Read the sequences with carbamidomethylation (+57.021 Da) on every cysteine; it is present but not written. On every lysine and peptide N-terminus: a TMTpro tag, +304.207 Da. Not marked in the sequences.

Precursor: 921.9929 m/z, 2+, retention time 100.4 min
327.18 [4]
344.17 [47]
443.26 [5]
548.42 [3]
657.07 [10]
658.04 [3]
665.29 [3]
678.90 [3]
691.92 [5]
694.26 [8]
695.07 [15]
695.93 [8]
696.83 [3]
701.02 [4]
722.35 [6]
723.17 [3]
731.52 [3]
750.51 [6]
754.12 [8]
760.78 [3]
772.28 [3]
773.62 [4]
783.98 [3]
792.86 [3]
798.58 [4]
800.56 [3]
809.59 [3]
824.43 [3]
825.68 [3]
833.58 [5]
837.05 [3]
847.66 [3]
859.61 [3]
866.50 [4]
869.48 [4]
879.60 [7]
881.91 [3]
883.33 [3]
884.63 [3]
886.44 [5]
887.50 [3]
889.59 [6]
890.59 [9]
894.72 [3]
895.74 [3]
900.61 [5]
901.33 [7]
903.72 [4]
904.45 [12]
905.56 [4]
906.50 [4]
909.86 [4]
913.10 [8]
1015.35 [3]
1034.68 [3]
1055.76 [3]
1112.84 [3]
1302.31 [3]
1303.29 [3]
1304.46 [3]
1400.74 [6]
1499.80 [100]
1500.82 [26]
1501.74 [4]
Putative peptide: LIAPVADDETAVPNN
Posterior probability: 0.70
Alternatives: none
Measured neutral mass: 1841.971 Da
Peak assignments: 1499.80 b12, 344.17 y3, 1500.82 b12 iso1, 913.10 precursor-H2O++, 1400.74 b11, 443.26 y4, 869.48 b6, 327.18 y3-NH3, 798.58 b5

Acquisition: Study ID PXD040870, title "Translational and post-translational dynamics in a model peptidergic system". The material is from Rattus norvegicus. Recorded for this sample: strain: Sprague Dawley; material: supraoptic nucleus (neuronal cell bodies); group: treatments mixed within TMT plex: control and 48 h water deprivation; fraction: 13. The protease here was trypsin. Instrument: Orbitrap Fusion Lumos (fragmentation by CID). Fragment masses are of low resolution, good to about 0.5 m/z.